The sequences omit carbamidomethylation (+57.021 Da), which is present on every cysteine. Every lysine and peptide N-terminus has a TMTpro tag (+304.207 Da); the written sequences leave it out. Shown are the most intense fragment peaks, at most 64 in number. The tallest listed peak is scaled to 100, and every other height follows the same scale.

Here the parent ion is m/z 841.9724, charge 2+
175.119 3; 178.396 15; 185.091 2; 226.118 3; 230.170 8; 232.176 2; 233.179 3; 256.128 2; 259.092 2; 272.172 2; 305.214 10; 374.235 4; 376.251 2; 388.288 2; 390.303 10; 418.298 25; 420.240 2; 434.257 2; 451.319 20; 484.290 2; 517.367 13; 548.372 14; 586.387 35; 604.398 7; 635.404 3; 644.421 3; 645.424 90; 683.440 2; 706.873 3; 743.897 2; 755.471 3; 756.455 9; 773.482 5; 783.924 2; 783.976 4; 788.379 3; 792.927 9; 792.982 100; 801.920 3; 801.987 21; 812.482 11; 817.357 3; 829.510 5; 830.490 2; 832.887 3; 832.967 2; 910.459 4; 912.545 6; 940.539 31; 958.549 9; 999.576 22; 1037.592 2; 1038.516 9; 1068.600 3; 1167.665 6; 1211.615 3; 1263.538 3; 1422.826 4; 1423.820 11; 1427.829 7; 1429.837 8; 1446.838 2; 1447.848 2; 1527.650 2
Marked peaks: 226.12 (internal-QP), 305.21 (cleaved tag), 390.30 (a1), 418.30 (b1), 451.32 (y1), 517.37 (b2), 548.37 (y2), 586.39 (b3-H3PO4), 645.42 (y3), 683.44 (b4-H3PO4), 755.47 (y4-H2O), 756.46 (y4-NH3), 773.48 (y4), 792.98 (prec-H3PO4(2+)), 812.48 (b5-H3PO4), 832.97 (prec-H2O(2+)), 910.46 (b5), 940.54 (b6-H3PO4), 999.58 (y6), 1037.59 (b7-H3PO4), 1038.52 (b6), 1068.60 (y7-H3PO4), 1167.67 (y8-H3PO4)
Potential peptides:
1. LVS(ph)PEQPPK [secure, 99%]
Calculated mass: 1681.9301 Da; Error: +0.1 ppm; Bond coverage: 7 of 8; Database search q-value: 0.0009; Protein: Band 4.1-like protein 2 (EPB41L2, O43491); Organism: Homo sapiens; Observed mass: 1681.930 Da; Stretches of unproven order: P4-E5

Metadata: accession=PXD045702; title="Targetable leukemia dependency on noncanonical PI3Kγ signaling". The specimen is from Homo sapiens. Sample details: extract: phosphopeptide enrichment (Fe-NTA). The enzyme used for digestion was trypsin. The fragmentation method was HCD, and the measurements were made on Orbitrap Fusion Lumos.